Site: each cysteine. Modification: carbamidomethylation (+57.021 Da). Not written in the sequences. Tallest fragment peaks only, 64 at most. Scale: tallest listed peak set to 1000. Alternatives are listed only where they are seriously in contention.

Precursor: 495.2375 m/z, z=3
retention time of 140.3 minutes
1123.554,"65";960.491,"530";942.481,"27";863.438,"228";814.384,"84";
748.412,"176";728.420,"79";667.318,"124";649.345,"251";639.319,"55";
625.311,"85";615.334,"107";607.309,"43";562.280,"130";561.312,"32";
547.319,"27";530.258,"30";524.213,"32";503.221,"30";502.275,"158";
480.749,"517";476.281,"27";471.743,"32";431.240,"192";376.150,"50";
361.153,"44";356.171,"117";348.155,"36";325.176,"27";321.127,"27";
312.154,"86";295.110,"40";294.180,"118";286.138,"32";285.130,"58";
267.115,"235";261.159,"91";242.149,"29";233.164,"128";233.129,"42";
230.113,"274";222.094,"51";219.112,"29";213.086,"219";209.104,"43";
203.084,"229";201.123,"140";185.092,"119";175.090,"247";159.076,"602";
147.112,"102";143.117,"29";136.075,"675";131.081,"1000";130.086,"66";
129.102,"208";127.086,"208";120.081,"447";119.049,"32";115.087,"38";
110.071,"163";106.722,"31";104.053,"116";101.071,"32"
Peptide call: SAAMYPDVFAHFK
Assignment confidence: firm, 99%
Modified residues: none; Elemental formula: C70H98N16O18S; Precursor mass error: -4.0 ppm; Share of listed intensity explained: 83%; Protein: Pyruvate carboxylase, mitochondrial (PC, P11498); Residues: 1009-1021; Precursor neutral mass: 1482.691 Da; Stretches of unproven order: S1-A2
Peak annotations:
mz,ion
104.053,imm M
110.071,imm H
120.081,imm F
129.102,y1-H2O
130.086,y1-NH3
131.081,a2
136.075,imm Y
147.112,y1
159.076,b2
175.090,int(AM-CO)
185.092,int(PD-CO)
203.084,int(AM)
209.104,int(AH)
213.086,int(PD)
219.112,int(FA)
230.113,b3
267.115,int(MY-CO)
294.180,y2
295.110,int(MY)
312.154,int(PDV)
325.176,y5^2
356.171,int(FAH)
361.153,b4
376.150,int(YPD)
431.240,y3
471.743,y8-H2O^2
480.749,y8^2
502.275,y4
524.213,b5
530.258,int(PDVFA)
562.280,y9^2
649.345,y5
667.318,int(PDVFAH)
748.412,y6
863.438,y7
942.481,y8-H2O
960.491,y8
1123.554,y9

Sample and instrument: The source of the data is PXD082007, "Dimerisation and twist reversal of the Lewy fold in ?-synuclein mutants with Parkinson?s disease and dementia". Taxon: Homo sapiens. Conditions of this sample: material: brain; extract: sarkosyl-insoluble fraction; method: label-free LC-MS/MS, Q Exactive Plus. Digest: trypsin. The experiment used HCD for fragmentation.